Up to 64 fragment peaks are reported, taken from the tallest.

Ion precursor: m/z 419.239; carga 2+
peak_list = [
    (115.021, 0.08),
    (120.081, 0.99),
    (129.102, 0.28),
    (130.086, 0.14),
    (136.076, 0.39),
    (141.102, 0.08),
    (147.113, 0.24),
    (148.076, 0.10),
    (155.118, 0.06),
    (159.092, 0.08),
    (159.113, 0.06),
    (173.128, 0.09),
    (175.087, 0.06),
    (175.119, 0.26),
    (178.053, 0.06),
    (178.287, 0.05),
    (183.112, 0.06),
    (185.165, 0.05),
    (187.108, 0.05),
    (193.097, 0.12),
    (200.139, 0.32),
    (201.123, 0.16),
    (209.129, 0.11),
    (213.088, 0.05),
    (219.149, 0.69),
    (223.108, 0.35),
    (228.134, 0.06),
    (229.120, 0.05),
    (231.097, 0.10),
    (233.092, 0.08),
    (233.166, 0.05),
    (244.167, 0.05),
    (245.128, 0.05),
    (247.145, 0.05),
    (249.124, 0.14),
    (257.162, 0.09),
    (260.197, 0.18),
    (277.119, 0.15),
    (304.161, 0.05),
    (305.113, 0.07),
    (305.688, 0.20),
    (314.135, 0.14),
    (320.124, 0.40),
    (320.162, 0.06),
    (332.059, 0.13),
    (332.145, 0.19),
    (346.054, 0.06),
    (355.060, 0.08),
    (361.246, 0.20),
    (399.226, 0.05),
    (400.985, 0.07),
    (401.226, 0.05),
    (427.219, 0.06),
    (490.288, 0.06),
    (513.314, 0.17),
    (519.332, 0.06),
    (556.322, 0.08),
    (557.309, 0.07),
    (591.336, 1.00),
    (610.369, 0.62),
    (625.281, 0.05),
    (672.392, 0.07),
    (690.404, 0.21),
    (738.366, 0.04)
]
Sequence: FVTETLK 0.99
Modified residues: none
Monoisotopic mass: 836.4644 Da
Matched intensity: 43%
Bond coverage: 6 of 6
Organism: Mus musculus
Measured neutral mass: 836.463 Da
Order taken from the database: none
Marked peaks: immonium F at 120.081, y1-H2O at 129.102, y1-NH3 at 130.086, y1 at 147.113, a2 at 219.149, b2 at 247.145, y2 at 260.197, int. TET-H2O at 314.135, int. TET at 332.145, y3 at 361.246, y4 at 490.288, y5 at 591.336, y6-H2O at 672.392, y6 at 690.404

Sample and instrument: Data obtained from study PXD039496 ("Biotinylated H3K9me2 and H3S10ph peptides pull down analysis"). Sample source (organism): Mus musculus. The sample: strain: EGFP-SSC cell line; material: spermatogonial stem cell lysate; treatment: H3S10ph peptide bait; time: 48 h differentiation co-culture; extract: biotin-streptavidin peptide pull-down, on-bead digest. Proteolysis: trypsin. Measurements were performed with Orbitrap Fusion Lumos as the instrument. Fragment peaks have been charge-reduced to 1+ wherever their charge could be determined.